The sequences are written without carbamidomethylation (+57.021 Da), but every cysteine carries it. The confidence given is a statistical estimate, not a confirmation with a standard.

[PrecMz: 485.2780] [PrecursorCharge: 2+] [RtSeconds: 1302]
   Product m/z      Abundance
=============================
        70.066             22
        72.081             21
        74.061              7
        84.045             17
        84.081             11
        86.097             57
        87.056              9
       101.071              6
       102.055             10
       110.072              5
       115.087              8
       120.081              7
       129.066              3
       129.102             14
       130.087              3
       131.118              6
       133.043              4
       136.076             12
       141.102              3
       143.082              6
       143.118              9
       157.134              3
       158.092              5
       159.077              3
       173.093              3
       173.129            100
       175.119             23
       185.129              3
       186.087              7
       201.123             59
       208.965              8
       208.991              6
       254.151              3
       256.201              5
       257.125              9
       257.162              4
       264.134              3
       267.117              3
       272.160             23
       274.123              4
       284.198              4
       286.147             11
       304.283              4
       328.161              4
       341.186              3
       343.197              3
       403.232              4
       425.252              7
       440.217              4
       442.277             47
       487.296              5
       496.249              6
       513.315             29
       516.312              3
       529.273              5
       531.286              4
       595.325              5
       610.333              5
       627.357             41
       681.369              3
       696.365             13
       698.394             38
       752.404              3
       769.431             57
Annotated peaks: {"imm P": 70.066, "imm V": 72.081, "imm L/I": 86.097, "imm N": 87.056, "int. AA-CO": 115.087, "int. AA": 143.082, "int. LA-CO": 157.134, "y(1)-NH3": 158.092, "a(2)": 173.129, "y(1)": 175.119, "int. LA": 185.129, "int. AN": 186.087, "b(2)": 201.123, "b(3)-H2O": 254.151, "int. AAN": 257.125, "y(5) 2+": 257.162, "b(3)": 272.160, "int. AANA": 328.161, "y(7)-NH3 2+": 341.186, "b(4)": 343.197, "y(4)-NH3": 425.252, "b(5)-NH3": 440.217, "y(4)": 442.277, "y(5)": 513.315, "y(6)-NH3": 610.333, "y(6)": 627.357, "y(7)-NH3": 681.369, "b(8)": 696.365, "y(7)": 698.394, "y(8)-NH3": 752.404, "y(8)": 769.431}
Best hit: SLAANAPAVR
Confidence: confident, 99%
Next best: n/a
Chemical formula: C41H72N14O13
Precursor error: +1.2 ppm
Intensity explained: 75%
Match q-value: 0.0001
Protein: Hydrolase (TGGT1_261500, S7WE79)
Position in protein: 316-325
Taxon: Toxoplasma gondii
Residues whose order the peaks leave open: S1-L2, P7-A8

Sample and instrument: organism=Toxoplasma gondii GT1. Conditions of this sample: material: tachyzoites. Digestion was done with trypsin. Recorded on Q Exactive.